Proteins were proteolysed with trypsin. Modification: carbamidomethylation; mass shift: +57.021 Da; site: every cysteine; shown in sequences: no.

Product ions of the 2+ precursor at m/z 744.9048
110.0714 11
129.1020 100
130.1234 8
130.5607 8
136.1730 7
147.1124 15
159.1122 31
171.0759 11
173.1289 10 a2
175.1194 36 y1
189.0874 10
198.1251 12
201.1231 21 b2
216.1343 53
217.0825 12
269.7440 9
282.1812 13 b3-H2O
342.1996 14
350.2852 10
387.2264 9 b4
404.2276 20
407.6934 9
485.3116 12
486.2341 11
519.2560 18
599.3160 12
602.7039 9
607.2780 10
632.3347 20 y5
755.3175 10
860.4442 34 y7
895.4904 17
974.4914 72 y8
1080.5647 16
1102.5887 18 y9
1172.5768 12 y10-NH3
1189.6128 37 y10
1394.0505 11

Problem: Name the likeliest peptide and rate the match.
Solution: ISVSKNDLENTLR
Est. probability: 99%

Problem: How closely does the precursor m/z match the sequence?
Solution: Error +0.5 ppm vs. calculated m/z 744.9045.

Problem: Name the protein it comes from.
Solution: Beta sliding clamp (dnaN, Q9ZLX4, Helicobacter pylori), residues 3 to 15.